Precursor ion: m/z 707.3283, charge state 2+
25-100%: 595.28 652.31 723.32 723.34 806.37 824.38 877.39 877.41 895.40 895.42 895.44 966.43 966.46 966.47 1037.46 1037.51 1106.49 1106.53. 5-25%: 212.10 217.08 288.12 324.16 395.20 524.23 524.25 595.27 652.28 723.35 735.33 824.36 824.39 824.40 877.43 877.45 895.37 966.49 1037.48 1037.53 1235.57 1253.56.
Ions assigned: 288.12: internal-ASE, 324.16: b3, 395.20: b4, 524.23: b5, 652.28: b7, 735.33: b8-H2O, 806.37: b9-H2O, 824.38: b9, 877.41: b10-H2O, 895.42: b10, 966.46: b11, 1235.57: b14-H2O, 1253.56: b14
Candidate sequences:
  PPEAEGATAAASEAAA, probability 80%
  APPEAEGATAAASEAA, probability 10%
Observed mass: 1412.642 Da

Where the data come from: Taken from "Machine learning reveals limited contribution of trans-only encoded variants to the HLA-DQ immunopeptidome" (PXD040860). The sample analysed here came from Homo sapiens. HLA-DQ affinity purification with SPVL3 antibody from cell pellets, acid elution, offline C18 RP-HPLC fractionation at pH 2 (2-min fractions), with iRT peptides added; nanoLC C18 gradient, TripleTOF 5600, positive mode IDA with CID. The sample: run type: fraction series; strain: IHW09090; material: HLA-homozygous B lymphoblastoid cells; medium: RPMI with 15% fetal bovine serum and sodium pyruvate; extract: HLA-DQ-bound peptides (SPVL3 antibody affinity eluate); fraction: RP-HPLC fraction 16. Prep note: protease digestion skipped. Instrument = TripleTOF 5600.